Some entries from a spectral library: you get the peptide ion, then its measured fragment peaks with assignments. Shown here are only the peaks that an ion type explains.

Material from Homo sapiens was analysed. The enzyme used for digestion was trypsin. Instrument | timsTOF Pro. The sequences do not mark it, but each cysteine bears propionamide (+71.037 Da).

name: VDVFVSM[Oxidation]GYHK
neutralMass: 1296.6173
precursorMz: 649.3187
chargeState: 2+
x: [215.1035,284.1709,301.1278,314.1719,369.6663,433.2414,447.2355,461.2401,492.7357,504.2566,599.7809,617.3133,651.2921,674.3237,720.3130,738.3227,837.3940,920.4594,984.4598,1019.5307,1083.5255,1134.5516]
y: [0.064,0.054,0.057,0.288,0.060,0.161,0.068,0.357,0.103,0.252,0.151,0.088,0.198,0.395,0.117,1.000,0.573,0.464,0.569,0.119,0.140,0.039]
ann: ["b2","y2","internal-YH","b3","y6++","a4","y3","b4","y8++","y4","y10++","parent-CH4SO++","y5","y6-CH4SO","y6-H2O","y6","y7","y8-CH4SO","y8","y9-CH4SO","y9","y10-CH4SO"]
Certainty: very high